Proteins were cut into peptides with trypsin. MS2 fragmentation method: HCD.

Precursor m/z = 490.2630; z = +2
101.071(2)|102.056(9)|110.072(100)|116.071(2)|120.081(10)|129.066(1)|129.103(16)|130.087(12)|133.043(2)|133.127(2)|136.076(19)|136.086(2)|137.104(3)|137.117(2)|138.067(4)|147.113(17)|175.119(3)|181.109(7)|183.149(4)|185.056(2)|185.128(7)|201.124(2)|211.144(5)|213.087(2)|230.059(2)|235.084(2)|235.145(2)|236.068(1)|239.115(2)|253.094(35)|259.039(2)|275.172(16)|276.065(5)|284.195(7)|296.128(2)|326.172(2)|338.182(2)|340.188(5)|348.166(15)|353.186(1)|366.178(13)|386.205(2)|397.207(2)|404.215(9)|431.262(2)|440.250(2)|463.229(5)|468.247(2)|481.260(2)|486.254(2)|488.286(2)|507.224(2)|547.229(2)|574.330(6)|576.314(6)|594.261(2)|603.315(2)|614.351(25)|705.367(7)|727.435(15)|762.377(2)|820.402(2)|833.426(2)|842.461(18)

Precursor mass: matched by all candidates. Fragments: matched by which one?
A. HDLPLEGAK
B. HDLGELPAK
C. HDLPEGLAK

Choose A, HDLPLEGAK.

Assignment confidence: 0.99
Assignments: 101.071 = internal GA-CO, 102.056 = Imm-E, 110.072 = Imm-H, 129.066 = internal GA, 129.103 = y1-H2O, 130.087 = y1-NH3, 147.113 = y1, 183.149 = internal LP-CO, 201.124 = y2-NH3, 211.144 = internal LP, 235.084 = b2-H2O, 253.094 = b2, 275.172 = y3, 326.172 = internal DLP, 338.182 = a3, 340.188 = internal PLE, 348.166 = b3-H2O, 353.186 = b6(2+), 366.178 = b3, 386.205 = y4-H2O, 397.207 = internal PLEG, 404.215 = y4, 463.229 = b4, 468.247 = internal PLEGA, 481.260 = precursor-H2O(2+), 576.314 = b5, 614.351 = y6, 727.435 = y7, 762.377 = b7, 833.426 = b8, 842.461 = y8